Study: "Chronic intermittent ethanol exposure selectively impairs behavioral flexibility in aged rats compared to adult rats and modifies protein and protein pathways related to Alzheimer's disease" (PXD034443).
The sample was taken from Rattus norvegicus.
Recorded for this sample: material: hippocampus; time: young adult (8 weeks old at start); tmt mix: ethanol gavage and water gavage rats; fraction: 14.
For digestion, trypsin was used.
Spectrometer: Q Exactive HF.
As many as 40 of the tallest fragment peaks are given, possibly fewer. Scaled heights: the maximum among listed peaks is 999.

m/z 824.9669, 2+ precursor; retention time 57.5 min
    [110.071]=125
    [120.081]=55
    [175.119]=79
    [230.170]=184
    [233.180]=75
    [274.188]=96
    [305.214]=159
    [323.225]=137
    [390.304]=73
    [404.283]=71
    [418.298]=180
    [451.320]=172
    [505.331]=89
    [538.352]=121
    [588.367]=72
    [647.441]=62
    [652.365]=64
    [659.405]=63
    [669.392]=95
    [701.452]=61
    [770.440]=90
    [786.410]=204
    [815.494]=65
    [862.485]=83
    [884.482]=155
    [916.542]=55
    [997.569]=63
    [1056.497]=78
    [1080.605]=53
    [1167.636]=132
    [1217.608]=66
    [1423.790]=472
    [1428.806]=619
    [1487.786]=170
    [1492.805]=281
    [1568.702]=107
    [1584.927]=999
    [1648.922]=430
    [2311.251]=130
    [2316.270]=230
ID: (tmtpro)-LSM(ox)INTMSK(tmtpro)
P(correct): 99%
Other candidates: -
Modifications: a TMTpro tag on the N-terminus, oxidation on M3 and a TMTpro tag on K9
Explained intensity: 33%
Taxon: Rattus norvegicus
Neutral mass: 1647.919 Da
Stretches of unproven order: none
Fragment ions:
* 451.320 = y1
* 538.352 = y2
* 669.392 = y3
* 770.440 = y4
* 884.482 = y5
* 997.569 = y6
* 418.298 = b1
* 505.331 = b2
* 652.365 = b3
* 1080.605 = y7-CH4SO
* 1167.636 = y8-CH4SO
* 588.367 = b3-CH4SO
* 701.452 = b4-CH4SO
* 815.494 = b5-CH4SO
* 916.542 = b6-CH4SO
* 390.304 = a1
* 1648.922 = p
* 305.214 = cleaved tag